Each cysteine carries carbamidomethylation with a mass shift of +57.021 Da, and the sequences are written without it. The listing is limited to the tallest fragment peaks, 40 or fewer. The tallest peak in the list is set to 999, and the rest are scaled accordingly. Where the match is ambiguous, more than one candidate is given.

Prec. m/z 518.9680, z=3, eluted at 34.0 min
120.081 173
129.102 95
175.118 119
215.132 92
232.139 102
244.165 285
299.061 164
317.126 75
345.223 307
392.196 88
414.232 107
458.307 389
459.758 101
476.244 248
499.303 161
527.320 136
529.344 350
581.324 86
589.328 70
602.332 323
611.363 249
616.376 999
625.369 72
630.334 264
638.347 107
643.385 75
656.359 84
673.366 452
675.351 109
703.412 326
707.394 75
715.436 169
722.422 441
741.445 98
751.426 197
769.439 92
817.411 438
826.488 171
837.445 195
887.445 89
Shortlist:
1. ELIKDGIIAGGMIPK: 90%
Share of listed intensity explained: 22%; Cleavages seen: 5 of 14; From protein: acetylglutamate kinase (A6XGV3); Precursor neutral mass: 1553.882 Da
Ion assignments: 244.165 y2 | 602.332 y6 | 673.366 y7 | 656.359 b6 | 769.439 b7 | 129.102 y1-H2O | 581.324 b5-H2O | 638.347 b6-H2O | 751.426 b7-H2O | 741.445 a7

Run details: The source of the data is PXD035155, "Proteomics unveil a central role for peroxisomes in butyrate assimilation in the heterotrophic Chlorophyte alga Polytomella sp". The sample material stems from Polytomella sp. SAG 198.80. Sample conditions: strain: SAG 198.80; material: cells; medium: HBP medium with butyrate (1 gC/L); time: exponential growth phase. For digestion, trypsin was used. Instrument: Q Exactive HF.